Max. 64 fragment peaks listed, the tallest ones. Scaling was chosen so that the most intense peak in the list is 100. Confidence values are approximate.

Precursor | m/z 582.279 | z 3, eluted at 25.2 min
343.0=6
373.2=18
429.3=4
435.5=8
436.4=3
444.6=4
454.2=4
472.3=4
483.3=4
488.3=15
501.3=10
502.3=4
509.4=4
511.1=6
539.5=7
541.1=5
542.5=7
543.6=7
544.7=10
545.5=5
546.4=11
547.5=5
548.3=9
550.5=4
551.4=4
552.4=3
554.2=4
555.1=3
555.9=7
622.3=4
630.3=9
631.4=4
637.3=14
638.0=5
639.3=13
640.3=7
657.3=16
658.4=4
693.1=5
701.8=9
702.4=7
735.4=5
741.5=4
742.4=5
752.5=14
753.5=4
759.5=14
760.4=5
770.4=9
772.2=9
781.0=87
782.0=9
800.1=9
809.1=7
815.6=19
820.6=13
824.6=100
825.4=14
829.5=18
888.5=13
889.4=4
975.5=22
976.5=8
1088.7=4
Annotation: 373.2 is y(3) | 501.3 is y(4) | 630.3 is y(5) | 759.5 is y(6) | 888.5 is y(7) | 975.5 is y(8) | 488.3 is y(8)^2 | 1088.7 is y(9) | 544.7 is y(9)^2 | 637.3 is y(11)^2 | 701.8 is y(12)^2 | 752.5 is y(13)^2 | 781.0 is y(14)^2 | 824.6 is y(15)^2 | 472.3 is b(5) | 657.3 is b(7) | 770.4 is b(8) | 429.3 is b(9)^2 | 735.4 is b(14)^2 | 800.1 is b(15)^2 | 483.3 is y(4)-H2O | 815.6 is y(15)-H2O^2 | 454.2 is b(5)-H2O | 639.3 is b(7)-H2O | 631.4 is y(5) iso1 | 658.4 is b(7) iso1 | 760.4 is y(6) iso1 | 889.4 is y(7) iso1 | 976.5 is y(8) iso1
Peptide call: PSGTEGQLSEEEKPEK
Reliability: 99%
Modified residues: none | Elemental formula: C72H117N19O31 | Monoisotopic mass: 1743.8163 Da | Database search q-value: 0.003 | Precursor neutral mass: 1743.815 Da | Residues whose order the peaks leave open: G6-Q7

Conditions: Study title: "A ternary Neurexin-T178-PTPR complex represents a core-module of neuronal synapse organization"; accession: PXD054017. The study's record names Mus musculus and Rattus norvegicus. Recorded for this sample: material: brain membrane fraction; treatment: affinity purification with anti-NXPH3; method: Orbitrap Elite, CID top10. Digestion of the proteins employed trypsin. Ions fragmented via CID. MS2 resolution: low (0.5 m/z tolerance).